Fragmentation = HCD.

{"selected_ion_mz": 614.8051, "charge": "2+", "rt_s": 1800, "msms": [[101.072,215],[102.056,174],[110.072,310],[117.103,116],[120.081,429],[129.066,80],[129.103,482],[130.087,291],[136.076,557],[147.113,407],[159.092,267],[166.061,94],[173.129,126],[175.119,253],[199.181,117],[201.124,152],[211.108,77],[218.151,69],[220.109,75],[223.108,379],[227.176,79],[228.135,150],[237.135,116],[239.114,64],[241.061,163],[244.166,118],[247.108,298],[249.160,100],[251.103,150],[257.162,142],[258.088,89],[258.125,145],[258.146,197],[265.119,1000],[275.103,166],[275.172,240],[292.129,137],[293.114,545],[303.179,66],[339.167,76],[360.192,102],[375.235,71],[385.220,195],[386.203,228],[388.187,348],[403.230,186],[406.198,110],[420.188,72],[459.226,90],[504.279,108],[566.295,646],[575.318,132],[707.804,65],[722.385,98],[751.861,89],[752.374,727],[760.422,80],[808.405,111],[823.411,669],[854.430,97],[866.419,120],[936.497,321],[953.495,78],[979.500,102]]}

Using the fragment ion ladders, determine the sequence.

The precursor ion (m/z 614.8051, charge 2+) has a neutral mass of 1227.596 Da.

y series | from C-terminus | start H2O + H+ (19.018):
y1 147.113: +128.095 = K
y2 275.172: +128.059 = Q
y3 403.230: +128.058 = Q
y4 566.295: +163.065 = Y
y5 752.374: +186.079 = W
y6 823.411: +71.037 = A
y7 936.497: +113.086 = L/I
Intact peptide (MH+) less the final y ion: 292.11 = possibly E + Y

b-ion series, N-terminus onward, starting at 1.007 (a proton):
b2 293.114: +292.107 = possibly E + Y
b3 406.198: +113.084 = L/I

These steps get as far as <gap 292.107>LAWYQQK, leaving the gaps open. Mass does not tell L from I, so L stands for either.

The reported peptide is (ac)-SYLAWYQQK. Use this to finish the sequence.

Gap 292.107 -> (ac)-SY (292.106)
The peptide's calculated mass is 1227.592 Da.

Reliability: 99%
Annotation: 101.072 Imm-Q | 102.056 a1 | 129.103 y1-H2O | 130.087 y1-NH3 | 136.076 Imm-Y | 147.113 y1 | 159.092 Imm-W | 257.162 y2-H2O | 258.125 internal-AW | 258.146 y2-NH3 | 265.119 a2 | 275.103 b2-H2O | 275.172 y2 | 292.129 internal-YQ | 293.114 b2 | 385.220 y3-H2O | 386.203 y3-NH3 | 388.187 b3-H2O | 403.230 y3 | 406.198 b3 | 420.188 internal-YQQ | 459.226 b4-H2O | 566.295 y4 | 752.374 y5 | 823.411 y6 | 936.497 y7